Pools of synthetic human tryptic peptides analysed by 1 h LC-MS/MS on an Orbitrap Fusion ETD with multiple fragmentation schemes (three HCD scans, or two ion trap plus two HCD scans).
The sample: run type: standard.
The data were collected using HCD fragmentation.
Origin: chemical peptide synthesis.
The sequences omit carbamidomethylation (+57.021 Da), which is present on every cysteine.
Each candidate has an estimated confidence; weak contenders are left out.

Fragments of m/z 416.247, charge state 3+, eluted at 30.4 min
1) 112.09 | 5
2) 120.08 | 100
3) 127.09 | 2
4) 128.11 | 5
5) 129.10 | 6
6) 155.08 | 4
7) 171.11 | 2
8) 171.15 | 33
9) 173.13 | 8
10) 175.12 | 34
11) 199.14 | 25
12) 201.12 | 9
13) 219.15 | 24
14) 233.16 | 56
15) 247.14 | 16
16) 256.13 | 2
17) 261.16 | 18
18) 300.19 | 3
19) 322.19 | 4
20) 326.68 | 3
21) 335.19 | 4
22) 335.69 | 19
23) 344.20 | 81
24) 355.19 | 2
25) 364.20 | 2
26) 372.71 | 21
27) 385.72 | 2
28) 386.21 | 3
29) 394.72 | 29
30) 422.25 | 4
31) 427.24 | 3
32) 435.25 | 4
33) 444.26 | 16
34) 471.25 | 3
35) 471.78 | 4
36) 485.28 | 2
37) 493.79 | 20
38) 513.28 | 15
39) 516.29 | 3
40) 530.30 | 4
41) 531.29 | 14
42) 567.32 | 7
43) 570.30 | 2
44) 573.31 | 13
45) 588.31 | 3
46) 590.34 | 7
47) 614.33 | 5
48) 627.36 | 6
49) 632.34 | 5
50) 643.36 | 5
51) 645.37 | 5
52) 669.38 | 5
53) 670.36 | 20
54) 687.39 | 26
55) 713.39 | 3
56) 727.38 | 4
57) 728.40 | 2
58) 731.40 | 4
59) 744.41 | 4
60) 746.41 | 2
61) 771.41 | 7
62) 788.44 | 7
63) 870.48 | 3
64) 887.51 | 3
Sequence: LFVVTPGTTRR
Certainty: firm
Elemental formula: C56H95N17O15
Bond coverage: 7 of 10
Explained peaks: 112.09 imm(R-NH3) | 120.08 imm(F) | 127.09 internal PG-CO | 155.08 internal PG | 171.15 internal VV-CO | 173.13 internal VT-CO | 175.12 y1 | 199.14 internal VV | 201.12 internal VT | 219.15 internal FV-CO | 233.16 a2 | 247.14 internal FV | 256.13 internal TPG | 261.16 b2 | 300.19 internal VVT | 335.19 y6-H2O 2+ | 335.69 y6-NH3 2+ | 344.20 y6 2+ | 385.72 y7-H2O 2+ | 386.21 y7-NH3 2+ | 394.72 y7 2+ | 435.25 y8-H2O 2+ | 444.26 y8 2+ | 493.79 y9 2+ | 513.28 internal PGTTR | 516.29 y4-NH3 | 567.32 y10 2+ | 573.31 y5-NH3 | 590.34 y5 | 669.38 y6-H2O | 670.36 y6-NH3 | 687.39 y6 | 771.41 y7-NH3 | 788.44 y7 | 870.48 y8-NH3 | 887.51 y8